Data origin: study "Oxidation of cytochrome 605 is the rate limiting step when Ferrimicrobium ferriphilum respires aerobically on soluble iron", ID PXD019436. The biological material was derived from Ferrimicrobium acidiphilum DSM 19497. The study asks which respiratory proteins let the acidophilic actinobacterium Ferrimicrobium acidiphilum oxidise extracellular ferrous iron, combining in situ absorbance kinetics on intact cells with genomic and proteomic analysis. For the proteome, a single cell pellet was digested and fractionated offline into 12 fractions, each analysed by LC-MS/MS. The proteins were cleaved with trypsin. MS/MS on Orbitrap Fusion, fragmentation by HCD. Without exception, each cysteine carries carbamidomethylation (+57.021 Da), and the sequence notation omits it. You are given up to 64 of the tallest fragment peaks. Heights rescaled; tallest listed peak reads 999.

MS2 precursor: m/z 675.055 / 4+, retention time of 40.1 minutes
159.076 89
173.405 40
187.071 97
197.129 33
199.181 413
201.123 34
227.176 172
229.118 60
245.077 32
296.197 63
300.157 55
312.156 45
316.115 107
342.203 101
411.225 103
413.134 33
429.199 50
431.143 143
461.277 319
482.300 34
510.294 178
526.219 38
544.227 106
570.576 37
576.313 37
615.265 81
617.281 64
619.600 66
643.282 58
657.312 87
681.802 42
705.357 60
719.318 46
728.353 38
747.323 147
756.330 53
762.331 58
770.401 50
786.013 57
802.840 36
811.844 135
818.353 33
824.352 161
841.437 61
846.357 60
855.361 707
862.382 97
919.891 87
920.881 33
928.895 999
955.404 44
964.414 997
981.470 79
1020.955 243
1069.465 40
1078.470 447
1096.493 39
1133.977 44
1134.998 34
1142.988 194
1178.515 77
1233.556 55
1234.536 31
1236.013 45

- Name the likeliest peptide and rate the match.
  LLDAEDLAFSEMEHDFEEGDRTK
Conf.: firm
Other contenders: n/a

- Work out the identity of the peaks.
  576.313 is y5 | 705.357 is y6 | 981.470 is y8 | 1096.493 is y9 | 1233.556 is y10 | 617.281 is y10^2 | 681.802 is y11^2 | 747.323 is y12^2 | 811.844 is y13^2 | 855.361 is y14^2 | 570.576 is y14^3 | 928.895 is y15^2 | 619.600 is y15^3 | 964.414 is y16^2 | 643.282 is y16^3 | 1020.955 is y17^2 | 1078.470 is y18^2 | 719.318 is y18^3 | 1142.988 is y19^2 | 762.331 is y19^3 | 1178.515 is y20^2 | 786.013 is y20^3 | 1236.013 is y21^2 | 824.352 is y21^3 | 227.176 is b2 | 342.203 is b3 | 657.312 is b6 | 770.401 is b7 | 841.437 is b8 | 802.840 is y13-18^2 | 846.357 is y14-18^2 | 919.891 is y15-18^2 | 955.404 is y16-18^2 | 1069.465 is y18-18^2 | 1133.977 is y19-18^2 | 199.181 is a2 | 159.076 is int DA-28 | 187.071 is int DA | 201.123 is int LD-28 | 229.118 is int LD | 245.077 is int ED | 300.157 is int LDA | 316.115 is int DAE | 429.199 is int LDAE | 431.143 is int DAED

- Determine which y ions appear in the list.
  y5, y6, y8, y9, y10, y11, y12, y13, y14, y15, y16, y17, y18, y19, y20 and y21.

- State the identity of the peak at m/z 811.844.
  The peak at m/z 811.844 is assigned to y13^2, which represents the last 13 residues (EMEHDFEEGDRTK), charge 2+.

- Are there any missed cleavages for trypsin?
  1: after R21.

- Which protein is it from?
  Uncharacterized protein (FEAC_18820, A0A0D8FSZ4), residues 17 to 39.